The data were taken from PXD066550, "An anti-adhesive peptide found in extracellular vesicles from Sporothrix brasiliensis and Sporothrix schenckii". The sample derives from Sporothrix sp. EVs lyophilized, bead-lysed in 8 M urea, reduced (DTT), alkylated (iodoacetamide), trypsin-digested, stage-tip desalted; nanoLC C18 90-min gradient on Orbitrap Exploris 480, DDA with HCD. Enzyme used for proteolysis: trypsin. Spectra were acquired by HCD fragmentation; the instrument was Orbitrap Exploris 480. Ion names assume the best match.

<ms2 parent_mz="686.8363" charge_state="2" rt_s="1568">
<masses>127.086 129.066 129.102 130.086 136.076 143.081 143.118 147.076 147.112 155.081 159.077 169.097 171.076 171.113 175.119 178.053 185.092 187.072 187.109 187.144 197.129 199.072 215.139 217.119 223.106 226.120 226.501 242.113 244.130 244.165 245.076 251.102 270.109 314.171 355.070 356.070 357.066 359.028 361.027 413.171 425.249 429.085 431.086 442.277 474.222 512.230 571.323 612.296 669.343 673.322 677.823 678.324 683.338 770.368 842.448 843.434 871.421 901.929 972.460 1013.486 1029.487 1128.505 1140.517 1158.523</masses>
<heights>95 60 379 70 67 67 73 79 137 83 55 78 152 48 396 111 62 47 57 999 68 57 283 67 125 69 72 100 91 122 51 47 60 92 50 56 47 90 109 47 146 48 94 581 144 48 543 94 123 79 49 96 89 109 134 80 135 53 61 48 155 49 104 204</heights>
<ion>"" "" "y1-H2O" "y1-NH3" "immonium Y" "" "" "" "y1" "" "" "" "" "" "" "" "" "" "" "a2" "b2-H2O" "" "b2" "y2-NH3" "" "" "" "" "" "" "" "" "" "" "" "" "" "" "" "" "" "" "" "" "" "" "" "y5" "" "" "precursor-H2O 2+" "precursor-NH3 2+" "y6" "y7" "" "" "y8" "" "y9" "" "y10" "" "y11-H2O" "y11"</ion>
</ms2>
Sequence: TIEGTTSAYNTSK
Match probability: 99%
Not ruled out: n/a
Error: +4.6 ppm | Explained intensity: 39% | Bonds covered: 8 of 12 | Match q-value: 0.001 | Neutral mass: 1371.658 Da